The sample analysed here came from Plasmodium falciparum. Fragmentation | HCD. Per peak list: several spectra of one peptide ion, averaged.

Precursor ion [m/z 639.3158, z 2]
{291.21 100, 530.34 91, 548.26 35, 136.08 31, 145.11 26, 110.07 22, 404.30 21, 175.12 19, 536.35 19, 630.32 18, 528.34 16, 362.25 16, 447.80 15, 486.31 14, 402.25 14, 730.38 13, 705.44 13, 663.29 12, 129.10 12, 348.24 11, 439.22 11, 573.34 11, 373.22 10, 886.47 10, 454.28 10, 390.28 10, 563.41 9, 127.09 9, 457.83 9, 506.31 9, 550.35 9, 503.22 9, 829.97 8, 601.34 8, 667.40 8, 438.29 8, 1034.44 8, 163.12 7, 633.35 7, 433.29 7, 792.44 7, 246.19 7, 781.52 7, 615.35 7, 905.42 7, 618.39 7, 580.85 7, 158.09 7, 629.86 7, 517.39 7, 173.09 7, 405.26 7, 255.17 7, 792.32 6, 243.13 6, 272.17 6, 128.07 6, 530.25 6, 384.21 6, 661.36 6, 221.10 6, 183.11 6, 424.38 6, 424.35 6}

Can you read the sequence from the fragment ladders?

The precursor is at m/z 639.3158, its charge is 2+, and its neutral mass is 1276.617 Da.

y series, read from the C-terminus, beginning at water plus a proton (19.018):
y1 175.12: +156.10 = R
y(n) 548.26: +373.14 = a gap of unknown composition
y(n) 663.29: +115.03 = D
y(n) 792.32: +129.03 = E
y(n) 905.42: +113.10 = L/I
y(n) 1034.44: +129.02 = E
Final y -> MH+: 243.18 = V with the terminal +144.10

Reading the b ions from the N-terminus, with a proton (1.007) as the start:
b2 373.22: +372.21 = a gap, perhaps D + L/I, or E + V, or M + P, after taking off the terminal +144.10
b3 486.31: +113.09 = L/I
b4 615.35: +129.04 = E
b5 730.38: +115.03 = D

These singly charged ions give only part of the sequence: (+144.10)-VELED{373.14}R. Mass does not tell L from I, so L stands for either.

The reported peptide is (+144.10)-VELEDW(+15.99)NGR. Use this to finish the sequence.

- W(+15.99)NG: calculated 373.139, observed 373.14
Total: 1276.617 Da calculated, 1276.617 Da from the precursor.

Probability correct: 0.99
Peak assignments:
145.11  cleaved tag
158.09  y1-NH3
175.12  y1
373.22  b2
486.31  b3
530.25  y4-H2O
548.26  y4
615.35  b4
630.32  precursor-H2O²⁺
663.29  y5
730.38  b5
792.32  y6
905.42  y7
1034.44  y8